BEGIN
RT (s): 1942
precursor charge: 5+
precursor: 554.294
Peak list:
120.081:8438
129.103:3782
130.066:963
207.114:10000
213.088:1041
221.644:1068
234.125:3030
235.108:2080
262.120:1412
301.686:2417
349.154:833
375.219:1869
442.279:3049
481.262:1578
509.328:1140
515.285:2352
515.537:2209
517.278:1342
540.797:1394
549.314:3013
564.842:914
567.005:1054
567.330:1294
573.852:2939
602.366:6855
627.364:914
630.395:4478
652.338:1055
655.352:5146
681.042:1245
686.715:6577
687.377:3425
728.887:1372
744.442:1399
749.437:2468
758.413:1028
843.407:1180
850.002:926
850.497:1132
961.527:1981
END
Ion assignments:
602.366,y5
301.686,y5++
749.437,y6 +F
375.219,y6++
481.262,y8++ +PD
652.338,y11++ +DIN
686.715,y17+++
235.108,b2 +SF
349.154,b3 +N
129.103,y1-H2O
207.114,a2
213.088,int DP
234.125,int FN-CO
262.120,int FN
627.364,int PRPYI
120.081,imm F
Match: SFNFVDPRPYIKDINPDFPTRTK, high, 90%
Mods: none | Elemental formula: C128H191N33O36 | Monoisotopic mass: 2766.4129 Da | Protein match: Hdr-like menaquinol oxidoreductase iron-sulfur subunit 1 (DEACI_0675, A0A8S0XAK9) | Position in protein: 177-199 | Protein's organism: Acididesulfobacillus acetoxydans | Order not fixed by the main ion series: S1-F2, F4-D6, P7-K12, D13-N15, P16-D17, P19-K23

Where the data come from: The sample was sourced from Acididesulfobacillus acetoxydans. The sample: strain: DSM 29876; material: cells; medium: anoxic basal medium with glycerol and yeast extract; time: mid-exponential phase; treatment: sulfate as electron acceptor (20 mM sulfate). The proteins had been digested by trypsin. For these measurements the instrument was Orbitrap Exploris 480 and fragmentation was done by HCD.